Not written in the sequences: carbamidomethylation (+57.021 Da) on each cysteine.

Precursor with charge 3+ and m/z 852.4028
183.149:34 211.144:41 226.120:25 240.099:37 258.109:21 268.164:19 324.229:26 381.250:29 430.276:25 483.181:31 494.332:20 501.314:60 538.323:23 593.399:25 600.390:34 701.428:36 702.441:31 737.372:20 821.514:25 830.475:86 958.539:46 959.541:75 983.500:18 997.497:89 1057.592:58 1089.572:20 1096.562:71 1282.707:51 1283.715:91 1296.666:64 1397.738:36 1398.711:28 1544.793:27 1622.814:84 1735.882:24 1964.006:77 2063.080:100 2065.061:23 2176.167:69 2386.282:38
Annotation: 997.497 is y8, 1096.562 is y9, 1296.666 is y11, 1397.738 is y12, 1544.793 is y13, 258.109 is b2, 240.099 is b2-H2O, 483.181 is b4-H2O
Likeliest peptide: EQQDAYEFFTSLVDQLDEHLK
ID confidence: 90%
PTMs: none
Calculated mass: 2554.1864 Da
Mass error: +0.1 ppm
Matched intensity: 22%
Bonds covered: 6 of 20
Protein: Ubiquitin carboxyl-terminal hydrolase 24 (usp24, F1Q6K1)

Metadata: Sample species: Danio rerio. Recorded for this sample: material: regenerating mandible tissue. Proteolysis was carried out with trypsin. The instrument used was Q Exactive HF. Note that fragments of known charge are reported as if singly charged.